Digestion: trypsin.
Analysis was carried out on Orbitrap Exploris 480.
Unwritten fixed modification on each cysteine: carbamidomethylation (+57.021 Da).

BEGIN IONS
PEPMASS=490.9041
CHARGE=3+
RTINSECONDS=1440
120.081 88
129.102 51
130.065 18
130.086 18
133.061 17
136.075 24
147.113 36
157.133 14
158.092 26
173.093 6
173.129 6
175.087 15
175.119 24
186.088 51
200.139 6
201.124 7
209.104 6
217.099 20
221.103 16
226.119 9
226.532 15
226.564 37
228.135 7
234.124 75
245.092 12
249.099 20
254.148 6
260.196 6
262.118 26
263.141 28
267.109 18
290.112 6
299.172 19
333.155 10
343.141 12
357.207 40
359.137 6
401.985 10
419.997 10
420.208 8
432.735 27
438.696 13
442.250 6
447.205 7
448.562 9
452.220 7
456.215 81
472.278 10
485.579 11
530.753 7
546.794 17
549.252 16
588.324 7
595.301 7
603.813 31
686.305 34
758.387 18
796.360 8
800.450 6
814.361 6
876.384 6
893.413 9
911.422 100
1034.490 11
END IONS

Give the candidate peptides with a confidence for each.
{"NFNAIPQHEGSEK": "99%"}

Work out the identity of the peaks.
120.081 Imm-F
129.102 y1-H2O
130.086 y1-NH3
147.113 y1
158.092 internal-NA-CO
173.093 y3-H2O^2
186.088 internal-NA
226.119 internal-PQ
234.124 a2
245.092 b2-NH3
249.099 internal-HE-H2O
262.118 b2
267.109 internal-HE
299.172 internal-NAI
333.155 internal-FNA
359.137 b3-NH3
420.208 y4
456.215 y8^2
549.252 y5
686.305 y6
796.360 y7-H2O
814.361 y7
893.413 y8-H2O
911.422 y8

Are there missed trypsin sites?
No site was missed.

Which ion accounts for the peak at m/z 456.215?
m/z 456.215 is y8^2: the last 8 residues (PQHEGSEK), charge 2+.